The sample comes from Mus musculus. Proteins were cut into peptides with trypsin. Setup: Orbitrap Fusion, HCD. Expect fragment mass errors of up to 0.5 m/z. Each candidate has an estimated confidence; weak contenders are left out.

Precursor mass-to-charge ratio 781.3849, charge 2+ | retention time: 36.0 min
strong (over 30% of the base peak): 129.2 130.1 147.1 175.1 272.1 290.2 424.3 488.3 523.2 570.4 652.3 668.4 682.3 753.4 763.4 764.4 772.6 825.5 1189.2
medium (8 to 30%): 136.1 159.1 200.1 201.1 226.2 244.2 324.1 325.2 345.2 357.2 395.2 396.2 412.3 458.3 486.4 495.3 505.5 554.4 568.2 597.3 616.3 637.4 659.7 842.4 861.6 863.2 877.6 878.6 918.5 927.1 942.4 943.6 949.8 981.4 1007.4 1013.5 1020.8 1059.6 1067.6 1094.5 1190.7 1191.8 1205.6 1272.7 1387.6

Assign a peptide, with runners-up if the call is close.
LSREQVEGLMEDR
ID confidence: 98%
Runners-up: nothing close

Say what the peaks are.
175.1 y1; 290.2 y2; 1205.6 y10; 201.1 b2; 357.2 b3; 486.4 b4; 842.4 b7; 1272.7 b11; 1387.6 b12; 1059.6 y9-NH3; 597.3 b5-NH3; 458.3 a4; 772.6 parent-H2O++

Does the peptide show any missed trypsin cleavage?
1 left uncut: after R3.

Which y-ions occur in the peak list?
y1, y2 and y10.

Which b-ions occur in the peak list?
b2, b3, b4, b7, b11 and b12.